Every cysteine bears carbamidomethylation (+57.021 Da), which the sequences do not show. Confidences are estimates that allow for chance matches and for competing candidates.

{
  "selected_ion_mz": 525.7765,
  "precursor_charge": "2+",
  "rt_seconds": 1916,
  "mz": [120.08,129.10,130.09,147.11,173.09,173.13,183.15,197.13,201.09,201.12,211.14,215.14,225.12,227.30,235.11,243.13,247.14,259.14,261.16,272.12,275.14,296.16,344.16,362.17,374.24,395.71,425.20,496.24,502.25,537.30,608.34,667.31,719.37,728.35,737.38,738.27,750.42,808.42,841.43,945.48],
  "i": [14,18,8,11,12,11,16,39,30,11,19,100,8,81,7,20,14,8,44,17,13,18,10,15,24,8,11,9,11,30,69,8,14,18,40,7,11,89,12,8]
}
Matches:
1. EIAEAYLGGK - 0.99
Molecular formula: C47H75N11O16
Theoretical neutral mass: 1049.5393 Da
Intensity explained: 64%
Backbone bonds with an ion: 7 of 9
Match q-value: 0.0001
Taxon: Homo sapiens
Neutral mass: 1049.538 Da
Stretches of unproven order: E1-I2
Fragment assignments:
  129.10 y1-H2O
  130.09 y1-NH3
  147.11 y1
  173.09 internal-AE-CO
  201.09 internal-AE
  215.14 a2
  225.12 b2-H2O
  235.11 internal-AY
  243.13 b2
  261.16 y3
  272.12 internal-AEA
  296.16 b3-H2O
  374.24 y4
  395.71 y8-H2O 2+
  425.20 b4-H2O
  496.24 b5-H2O
  537.30 y5
  608.34 y6
  719.37 y7-H2O
  737.38 y7
  808.42 y8

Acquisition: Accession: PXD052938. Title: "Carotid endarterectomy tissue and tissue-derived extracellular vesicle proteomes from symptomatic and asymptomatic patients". Sample species: Homo sapiens. Enzymatic digestion was performed using trypsin. The spectra come from Orbitrap Exploris 480, and fragmentation was by HCD.